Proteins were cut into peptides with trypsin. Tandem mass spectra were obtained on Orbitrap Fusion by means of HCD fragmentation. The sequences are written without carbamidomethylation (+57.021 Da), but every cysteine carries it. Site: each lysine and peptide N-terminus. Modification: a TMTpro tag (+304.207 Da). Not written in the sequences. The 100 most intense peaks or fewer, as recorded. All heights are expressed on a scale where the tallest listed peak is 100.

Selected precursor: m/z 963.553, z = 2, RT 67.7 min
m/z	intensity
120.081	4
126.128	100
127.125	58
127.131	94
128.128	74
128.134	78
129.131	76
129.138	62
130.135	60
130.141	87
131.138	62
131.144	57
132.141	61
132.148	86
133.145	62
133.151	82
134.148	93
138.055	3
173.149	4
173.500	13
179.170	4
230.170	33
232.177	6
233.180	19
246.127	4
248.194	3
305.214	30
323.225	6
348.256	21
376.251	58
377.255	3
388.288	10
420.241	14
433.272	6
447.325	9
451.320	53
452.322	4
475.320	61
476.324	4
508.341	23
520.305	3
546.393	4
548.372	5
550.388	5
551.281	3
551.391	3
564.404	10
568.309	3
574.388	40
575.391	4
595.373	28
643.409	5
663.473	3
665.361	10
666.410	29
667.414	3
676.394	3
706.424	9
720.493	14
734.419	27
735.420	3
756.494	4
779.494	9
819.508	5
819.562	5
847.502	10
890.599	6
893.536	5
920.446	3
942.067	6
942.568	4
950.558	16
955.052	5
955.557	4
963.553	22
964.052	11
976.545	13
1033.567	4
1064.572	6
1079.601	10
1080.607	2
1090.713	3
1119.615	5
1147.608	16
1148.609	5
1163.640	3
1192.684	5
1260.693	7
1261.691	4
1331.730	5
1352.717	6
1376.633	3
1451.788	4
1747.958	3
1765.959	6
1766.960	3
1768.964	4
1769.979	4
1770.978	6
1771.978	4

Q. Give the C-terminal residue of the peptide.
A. That is lysine (K).

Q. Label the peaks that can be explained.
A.
* 451.320 = y1
* 508.341 = y2
* 595.373 = y3
* 666.410 = y4
* 779.494 = y5
* 893.536 = y6
* 950.558 = y7
* 1079.601 = y8
* 1192.684 = y9
* 1352.717 = y10
* 1451.788 = y11
* 376.251 = b1
* 475.320 = b2
* 574.388 = b3
* 734.419 = b4
* 847.502 = b5
* 976.545 = b6
* 1033.567 = b7
* 1147.608 = b8
* 1260.693 = b9
* 1331.730 = b10
* 348.256 = a1
* 447.325 = a2
* 546.393 = a3
* 706.424 = a4
* 819.508 = a5
* 1119.615 = a8
* 963.553 = precursor++
* 305.214 = cleaved tag
* 126.128 = reporter
* 127.125 = reporter
* 127.131 = reporter
* 128.128 = reporter
* 128.134 = reporter
* 129.131 = reporter
* 129.138 = reporter
* 130.135 = reporter
* 130.141 = reporter
* 131.138 = reporter
* 131.144 = reporter
* 132.141 = reporter
* 132.148 = reporter
* 133.145 = reporter
* 133.151 = reporter
* 134.148 = reporter
* 377.255 = b1 iso1
* 452.322 = y1 iso1
* 476.324 = b2 iso1
* 575.391 = b3 iso1
* 667.414 = y4 iso1
* 735.420 = b4 iso1
* 964.052 = precursor++ iso1
* 1080.607 = y8 iso1
* 1148.609 = b8 iso1
* 1261.691 = b9 iso1

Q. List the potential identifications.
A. AVVCIEGNIASGK (99%)

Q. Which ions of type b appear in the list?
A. b1, b2, b3, b4, b5, b6, b7, b8, b9 and b10.

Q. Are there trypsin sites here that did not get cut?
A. It has none.

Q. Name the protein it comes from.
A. Thymidine kinase 2, mitochondrial (Tk2, A6JXX0), residues 56 to 68.

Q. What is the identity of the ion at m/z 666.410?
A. The peak at m/z 666.410 is y4: the last 4 residues (ASGK), charge 1+.